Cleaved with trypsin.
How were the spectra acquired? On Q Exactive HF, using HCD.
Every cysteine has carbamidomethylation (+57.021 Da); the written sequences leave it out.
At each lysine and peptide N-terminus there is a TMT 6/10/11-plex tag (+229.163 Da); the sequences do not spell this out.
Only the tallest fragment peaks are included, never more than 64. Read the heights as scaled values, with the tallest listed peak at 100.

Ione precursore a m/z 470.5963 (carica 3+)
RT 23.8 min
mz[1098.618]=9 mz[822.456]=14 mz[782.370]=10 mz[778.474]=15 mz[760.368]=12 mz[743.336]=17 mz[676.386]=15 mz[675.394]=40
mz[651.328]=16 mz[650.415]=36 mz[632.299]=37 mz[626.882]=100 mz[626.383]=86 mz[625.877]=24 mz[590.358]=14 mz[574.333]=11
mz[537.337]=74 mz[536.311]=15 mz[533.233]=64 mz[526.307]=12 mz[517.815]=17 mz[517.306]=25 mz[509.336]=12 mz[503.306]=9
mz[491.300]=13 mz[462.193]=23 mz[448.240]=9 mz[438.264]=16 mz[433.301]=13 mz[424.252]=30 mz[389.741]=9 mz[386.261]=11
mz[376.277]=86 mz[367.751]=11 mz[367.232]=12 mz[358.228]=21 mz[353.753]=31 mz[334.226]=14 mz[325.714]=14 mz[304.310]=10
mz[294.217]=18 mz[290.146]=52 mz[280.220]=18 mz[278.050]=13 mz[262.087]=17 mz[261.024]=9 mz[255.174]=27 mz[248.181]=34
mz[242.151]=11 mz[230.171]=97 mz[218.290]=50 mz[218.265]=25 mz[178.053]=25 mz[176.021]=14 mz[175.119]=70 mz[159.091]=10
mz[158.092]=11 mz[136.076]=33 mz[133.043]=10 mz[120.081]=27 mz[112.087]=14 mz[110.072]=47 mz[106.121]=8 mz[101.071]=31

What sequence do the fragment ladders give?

The neutral mass calculated from the precursor m/z 470.5963 and charge 3+ is 1408.767 Da.

y ions read from the C-terminal end; the starting point is water plus a proton (19.018):
y1 175.119: +156.101 = R
y2 290.146: +115.027 = D
y4 462.193: +172.047 = a mass that would fit D + G
y5 533.233: +71.040 = A
y6 632.299: +99.066 = V
y7 760.368: +128.069 = Q
Intact peptide (MH+) less the final y ion: 649.41 = an unresolved gap

b series, N-terminal end first, starting from the mass of a proton (1.007):
b1 367.232: +366.225 = H with the terminal +229.16
b2 424.252: +57.020 = G
b3 537.337: +113.085 = L/I
b4 650.415: +113.078 = L/I
b5 778.474: +128.059 = Q

Together the steps give HGLLQVA[gap 172.047]DR, with each open stretch written as its mass. Each L may be isoleucine.

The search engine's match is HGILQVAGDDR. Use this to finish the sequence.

172.047 = GD (calculated 172.048)
Total: 1408.763 Da calculated, 1408.767 Da from the precursor.

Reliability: almost certain, 99%
Peak identities:
immonium Q: 101.07
immonium H: 110.07
immonium R-NH3: 112.09
y1-NH3+: 158.09
y1+: 175.12
cleaved tag: 230.17
y2+: 290.15
b4++: 325.71
b1+: 367.23
b5++: 389.74
b2+: 424.25
y4+: 462.19
b8++: 503.31
a3+: 509.34
y5+: 533.23
b3+: 537.34
y6+: 632.30
b4+: 650.42
y7-NH3+: 743.34
y7+: 760.37
b5+: 778.47